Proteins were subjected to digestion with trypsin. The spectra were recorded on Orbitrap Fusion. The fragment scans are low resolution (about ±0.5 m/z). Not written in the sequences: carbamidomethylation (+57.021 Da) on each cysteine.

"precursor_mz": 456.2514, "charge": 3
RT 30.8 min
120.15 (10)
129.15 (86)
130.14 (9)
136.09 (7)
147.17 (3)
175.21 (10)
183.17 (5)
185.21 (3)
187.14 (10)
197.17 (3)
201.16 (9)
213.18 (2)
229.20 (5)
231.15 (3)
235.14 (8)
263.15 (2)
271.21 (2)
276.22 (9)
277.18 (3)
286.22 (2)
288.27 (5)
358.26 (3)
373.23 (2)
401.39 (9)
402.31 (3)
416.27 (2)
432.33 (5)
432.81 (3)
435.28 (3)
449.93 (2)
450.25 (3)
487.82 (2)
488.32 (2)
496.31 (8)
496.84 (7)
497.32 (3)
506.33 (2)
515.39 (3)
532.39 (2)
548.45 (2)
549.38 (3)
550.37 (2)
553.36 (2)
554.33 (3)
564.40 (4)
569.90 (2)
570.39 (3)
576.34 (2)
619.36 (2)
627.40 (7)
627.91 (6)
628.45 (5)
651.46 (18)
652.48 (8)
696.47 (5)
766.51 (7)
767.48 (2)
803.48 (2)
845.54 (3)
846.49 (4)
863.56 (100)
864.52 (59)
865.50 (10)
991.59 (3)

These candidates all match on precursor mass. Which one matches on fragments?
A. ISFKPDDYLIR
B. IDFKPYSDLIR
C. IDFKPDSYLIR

C fits best. In terms of matched b and y ions, the counts are 8 for A, 12 for B and 17 for C.

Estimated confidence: confident
Explained peaks: 120.15 -> imm(F), 136.09 -> imm(Y), 175.21 -> y1, 201.16 -> a2, 229.20 -> b2, 271.21 -> y2-NH3, 288.27 -> y2, 358.26 -> b3-H2O, 401.39 -> y3, 432.33 -> y7^2, 496.31 -> y8^2, 564.40 -> y4, 569.90 -> y9^2, 627.40 -> y10^2, 651.46 -> y5, 652.48 -> y5 isotope, 766.51 -> y6, 767.48 -> y6 isotope, 803.48 -> b7, 845.54 -> y7-H2O, 863.56 -> y7, 864.52 -> y7 isotope, 991.59 -> y8